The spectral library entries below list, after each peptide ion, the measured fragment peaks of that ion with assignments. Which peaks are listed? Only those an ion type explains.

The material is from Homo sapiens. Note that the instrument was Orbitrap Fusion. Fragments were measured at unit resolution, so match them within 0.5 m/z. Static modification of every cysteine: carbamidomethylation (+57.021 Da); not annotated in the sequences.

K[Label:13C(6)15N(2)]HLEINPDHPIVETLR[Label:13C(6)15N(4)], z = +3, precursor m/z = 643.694
* 185.11 -> 13 = y1
* 256.14 -> 9 = b2-H2O
* 274.15 -> 10 = b2
* 399.28 -> 10 = y3
* 419.43 -> 18 = y7^2
* 488.02 -> 16 = y8^2
* 528.38 -> 9 = y4
* 593.98 -> 20 = y10^2
* 627.39 -> 31 = y5
* 628.42 -> 10 = y5 isotope
* 651.09 -> 10 = y11^2
* 740.50 -> 19 = y6
* 741.48 -> 8 = y6 isotope
* 743.48 -> 8 = b6
* 772.14 -> 10 = y13^2
* 819.51 -> 21 = y7-H2O or y14-H2O^2
* 828.72 -> 14 = y14^2
* 837.57 -> 100 = y7
* 838.51 -> 44 = y7 isotope
* 955.55 -> 14 = b8
* 974.57 -> 21 = y8
* 975.54 -> 12 = y8 isotope
* 1186.64 -> 18 = y10
* 1187.62 -> 13 = y10 isotope
Estimated confidence: 0.99

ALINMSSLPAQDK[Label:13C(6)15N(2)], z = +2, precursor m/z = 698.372
* 155.08 -> 17 = y1
* 157.08 -> 36 = a2
* 185.13 -> 52 = b2
* 270.12 -> 12 = y2
* 298.20 -> 12 = b3
* 381.28 -> 12 = y3-NH3
* 412.22 -> 23 = b4
* 469.26 -> 10 = y4
* 548.38 -> 11 = y5-H2O
* 566.30 -> 100 = y5
* 567.32 -> 23 = y5 isotope
* 679.41 -> 16 = y6
* 766.44 -> 21 = y7
* 853.49 -> 51 = y8
* 854.47 -> 19 = y8 isotope
* 984.52 -> 29 = y9
* 985.48 -> 12 = y9 isotope
* 1098.57 -> 35 = y10
* 1099.51 -> 21 = y10 isotope
Estimated confidence: 0.99

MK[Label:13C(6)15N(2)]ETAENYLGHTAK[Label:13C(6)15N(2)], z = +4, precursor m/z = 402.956
* 136.05 -> 100 = immonium Y
* 155.11 -> 25 = y1
* 226.10 -> 18 = y2
* 250.07 -> 27 = b2-H2O or b4^2
* 268.13 -> 8 = b2
* 317.64 -> 9 = y6^2
* 327.20 -> 27 = y3
* 464.21 -> 8 = y4
* 480.20 -> 9 = b4-H2O
* 498.22 -> 7 = b4
* 503.24 -> 15 = y5-H2O
* 521.25 -> 49 = y5
* 522.22 -> 13 = y5 isotope
* 634.39 -> 21 = y6
* 635.37 -> 8 = y6 isotope
Estimated confidence: 0.99